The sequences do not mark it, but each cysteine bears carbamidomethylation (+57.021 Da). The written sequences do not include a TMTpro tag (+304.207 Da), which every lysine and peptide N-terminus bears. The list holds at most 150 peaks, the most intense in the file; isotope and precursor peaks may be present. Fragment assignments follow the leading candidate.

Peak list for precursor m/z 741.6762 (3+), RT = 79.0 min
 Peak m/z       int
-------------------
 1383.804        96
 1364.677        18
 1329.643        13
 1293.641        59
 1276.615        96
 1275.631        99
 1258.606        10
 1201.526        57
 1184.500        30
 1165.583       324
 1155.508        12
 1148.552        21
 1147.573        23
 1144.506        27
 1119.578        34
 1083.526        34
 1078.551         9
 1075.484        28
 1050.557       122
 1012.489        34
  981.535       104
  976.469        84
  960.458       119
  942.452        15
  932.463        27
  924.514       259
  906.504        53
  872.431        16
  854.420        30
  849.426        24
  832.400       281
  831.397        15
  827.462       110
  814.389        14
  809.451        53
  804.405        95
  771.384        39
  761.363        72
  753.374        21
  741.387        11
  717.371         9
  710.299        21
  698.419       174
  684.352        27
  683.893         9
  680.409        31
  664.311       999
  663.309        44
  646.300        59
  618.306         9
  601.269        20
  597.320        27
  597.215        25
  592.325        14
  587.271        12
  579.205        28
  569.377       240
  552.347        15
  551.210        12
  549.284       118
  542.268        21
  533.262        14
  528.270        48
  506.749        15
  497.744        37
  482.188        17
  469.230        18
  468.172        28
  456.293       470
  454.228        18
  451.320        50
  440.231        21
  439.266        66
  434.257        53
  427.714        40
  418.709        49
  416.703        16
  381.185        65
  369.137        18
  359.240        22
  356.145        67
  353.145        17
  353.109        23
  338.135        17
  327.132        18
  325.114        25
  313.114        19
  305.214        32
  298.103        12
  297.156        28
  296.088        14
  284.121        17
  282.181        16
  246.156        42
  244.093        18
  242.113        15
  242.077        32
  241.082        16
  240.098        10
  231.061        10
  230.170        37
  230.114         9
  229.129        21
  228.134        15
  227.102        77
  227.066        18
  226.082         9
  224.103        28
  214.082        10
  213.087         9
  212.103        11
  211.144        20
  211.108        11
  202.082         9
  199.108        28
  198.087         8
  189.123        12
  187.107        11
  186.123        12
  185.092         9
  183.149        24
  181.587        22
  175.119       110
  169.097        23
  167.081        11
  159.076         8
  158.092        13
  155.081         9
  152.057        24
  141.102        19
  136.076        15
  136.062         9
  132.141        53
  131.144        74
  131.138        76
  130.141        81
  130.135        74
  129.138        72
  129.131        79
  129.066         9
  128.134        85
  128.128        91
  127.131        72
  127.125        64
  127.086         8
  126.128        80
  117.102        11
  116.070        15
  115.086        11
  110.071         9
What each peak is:
- 126.128: reporter
- 127.086: internal GP-CO
- 127.125: reporter
- 127.131: reporter
- 128.128: reporter
- 128.134: reporter
- 129.131: reporter
- 129.138: reporter
- 130.135: reporter
- 130.141: reporter
- 131.138: reporter
- 131.144: reporter
- 132.141: reporter
- 141.102: internal PA-CO
- 155.081: internal GP
- 158.092: y1-NH3
- 169.097: internal PA
- 175.119: y1
- 183.149: internal LP-CO
- 185.092: internal DP-CO
- 199.108: internal PE-CO
- 211.144: internal LP
- 213.087: internal DP
- 227.102: internal PE
- 229.129: y2-NH3
- 231.061: internal DD
- 244.093: internal QD
- 246.156: y2
- 282.181: internal PLA
- 284.121: internal DPA
- 297.156: internal PAQ
- 305.214: tag ion
- 338.135: internal PEE-H2O
- 356.145: internal PEE
- 359.240: y3
- 434.257: b1
- 439.266: y4-NH3
- 456.293: y4
- 469.230: internal PEEL
- 549.284: b2
- 552.347: y5-NH3
- 569.377: y5
- 646.300: b3-H2O
- 664.311: b3
- 680.409: y6-H2O
- 698.419: y6
- 761.363: b4
- 804.405: a5
- 809.451: y7-H2O
- 814.389: b5-H2O
- 827.462: y7
- 832.400: b5
- 906.504: y8-H2O
- 924.514: y8
- 932.463: a6
- 942.452: b6-H2O
- 960.458: b6
- 981.535: y9
- 1050.557: y10-H3PO4
- 1075.484: b7
- 1144.506: b8-H3PO4
- 1165.583: y11-H3PO4
- 1201.526: b9-H3PO4
- 1293.641: y12-H3PO4
- 1364.677: y13-H3PO4
Candidate peptides:
1. EDDPAQDS[+79.9663]GPEELPLAR (99%)
Modified residues: phosphorylation on S8 | Chemical formula: C84[13C]7H145N22[15N]2O38P | Calculated monoisotopic mass: 2222.0065 Da | Precursor mass error: +0.1 ppm | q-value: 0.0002 | Source protein: Retinoblastoma-associated protein (Rb1, P13405) | Location: 24-40 | Organism: Mus musculus | Neutral mass: 2222.007 Da | Residues whose order the peaks leave open: none

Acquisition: Sampled organism(s): Mus musculus. For digestion, trypsin was used. Tandem mass spectra were obtained on Orbitrap Fusion Lumos.